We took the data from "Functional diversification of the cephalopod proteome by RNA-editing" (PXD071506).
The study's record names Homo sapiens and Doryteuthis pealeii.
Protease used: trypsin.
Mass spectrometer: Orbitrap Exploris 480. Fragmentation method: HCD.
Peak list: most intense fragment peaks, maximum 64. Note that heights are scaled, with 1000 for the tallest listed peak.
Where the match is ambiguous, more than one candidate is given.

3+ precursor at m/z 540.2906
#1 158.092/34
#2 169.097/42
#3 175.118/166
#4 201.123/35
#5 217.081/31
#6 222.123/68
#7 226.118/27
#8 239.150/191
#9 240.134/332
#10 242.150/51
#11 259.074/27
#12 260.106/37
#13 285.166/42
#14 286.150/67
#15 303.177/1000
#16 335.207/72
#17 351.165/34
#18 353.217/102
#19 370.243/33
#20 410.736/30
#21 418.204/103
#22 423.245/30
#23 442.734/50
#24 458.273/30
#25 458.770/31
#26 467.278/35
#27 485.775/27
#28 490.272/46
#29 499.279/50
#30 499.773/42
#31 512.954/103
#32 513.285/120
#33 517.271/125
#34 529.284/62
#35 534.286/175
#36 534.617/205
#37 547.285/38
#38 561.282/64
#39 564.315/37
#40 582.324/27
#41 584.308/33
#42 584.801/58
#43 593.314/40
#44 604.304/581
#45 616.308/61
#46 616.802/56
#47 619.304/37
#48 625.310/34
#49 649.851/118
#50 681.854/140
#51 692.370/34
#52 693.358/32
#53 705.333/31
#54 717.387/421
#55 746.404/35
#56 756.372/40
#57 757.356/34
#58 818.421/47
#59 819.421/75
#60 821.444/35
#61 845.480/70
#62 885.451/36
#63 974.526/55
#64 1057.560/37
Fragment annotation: 175.118 (y1 +R) | 303.177 (y2 +Q) | 418.204 (y3 +D) | 517.271 (y4 +V) | 604.304 (y5 +S) | 717.387 (y6 +L) | 845.480 (y7 +K) | 423.245 (y7^2+) | 974.526 (y8 +E) | 561.282 (y9^2+ +M(+15.99)) | 625.310 (y10^2+ +Q) | 681.854 (y11^2+ +L) | 370.243 (b3 +QKL) | 158.092 (y1-NH3) | 285.166 (y2-H2O) | 286.150 (y2-NH3) | 1057.560 (y9-CH4SO) | 529.284 (y9-CH4SO^2+) | 593.314 (y10-CH4SO^2+) | 616.308 (y10-H2O^2+) | 616.802 (y10-NH3^2+) | 649.851 (y11-CH4SO^2+) | 239.150 (b2-H2O) | 240.134 (b2-NH3) | 353.217 (b3-NH3) | 756.372 (b6-H2O) | 757.356 (b6-NH3) | 885.451 (b7-NH3) | 442.734 (b7-H2O^2+) | 499.279 (b8-H2O^2+) | 499.773 (b8-NH3^2+) | 534.286 (precursor-H2O^3+) | 534.617 (precursor-NH3^3+) | 201.123 (internal-LS) | 242.150 (internal-LQ)
Candidate peptides:
1. QKLQM(+15.99)EKLSVDQR (99%)
Formula: C67H119N21O23S
Calculated monoisotopic mass: 1617.8508 Da
Error: -0.5 ppm
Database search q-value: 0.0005
From protein: Non-muscle myosin II heavy chain (Q8SWQ7)
Position in protein: 968-980
Stretches of unproven order: Q1-K2